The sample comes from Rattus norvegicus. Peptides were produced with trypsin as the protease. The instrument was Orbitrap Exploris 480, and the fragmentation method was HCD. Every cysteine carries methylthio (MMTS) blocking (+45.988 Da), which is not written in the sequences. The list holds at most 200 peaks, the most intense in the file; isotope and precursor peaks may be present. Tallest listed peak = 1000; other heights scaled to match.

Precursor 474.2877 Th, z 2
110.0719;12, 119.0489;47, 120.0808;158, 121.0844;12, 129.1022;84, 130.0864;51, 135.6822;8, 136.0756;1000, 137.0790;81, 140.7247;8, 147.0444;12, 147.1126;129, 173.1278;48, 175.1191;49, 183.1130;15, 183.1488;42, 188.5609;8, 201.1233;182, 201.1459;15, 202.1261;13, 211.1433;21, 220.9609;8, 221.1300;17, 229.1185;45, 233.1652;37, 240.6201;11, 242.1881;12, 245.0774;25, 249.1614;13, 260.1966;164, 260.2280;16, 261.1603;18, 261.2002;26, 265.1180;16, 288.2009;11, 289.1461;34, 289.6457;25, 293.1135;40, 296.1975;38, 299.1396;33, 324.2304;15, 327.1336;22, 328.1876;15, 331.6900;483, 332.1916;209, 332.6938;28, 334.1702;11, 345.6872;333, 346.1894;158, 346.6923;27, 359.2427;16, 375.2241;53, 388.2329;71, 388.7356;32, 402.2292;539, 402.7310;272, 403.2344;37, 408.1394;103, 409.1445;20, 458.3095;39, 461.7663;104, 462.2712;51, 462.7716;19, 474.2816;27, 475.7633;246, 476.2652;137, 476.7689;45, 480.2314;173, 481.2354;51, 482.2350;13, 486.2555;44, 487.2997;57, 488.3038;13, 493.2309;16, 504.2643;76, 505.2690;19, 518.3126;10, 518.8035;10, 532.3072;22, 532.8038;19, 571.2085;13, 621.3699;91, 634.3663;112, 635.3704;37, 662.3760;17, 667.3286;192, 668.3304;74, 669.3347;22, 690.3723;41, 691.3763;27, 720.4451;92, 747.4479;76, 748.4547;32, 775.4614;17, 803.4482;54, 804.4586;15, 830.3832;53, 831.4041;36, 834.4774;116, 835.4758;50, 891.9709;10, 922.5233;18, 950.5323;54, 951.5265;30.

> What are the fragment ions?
{"175.1191": "y_1 +R", "288.2009": "y_2 +I", "359.2427": "y_3 +A", "487.2997": "y_4 +Q", "634.3663": "y_5 +F", "747.4479": "y_6 +L", "834.4774": "y_7 +S", "201.1233": "b_2 +LS", "183.1130": "b_2-H2O", "296.1975": "b_3-H2O", "173.1278": "a_2", "120.0808": "imm(F)", "121.0844": "imm(F) 13C", "202.1261": "b_2 13C", "488.3038": "y_4 13C", "635.3704": "y_5 13C", "748.4547": "y_6 13C", "835.4758": "y_7 13C"}

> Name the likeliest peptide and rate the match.
1) LSLFQAIR (confident)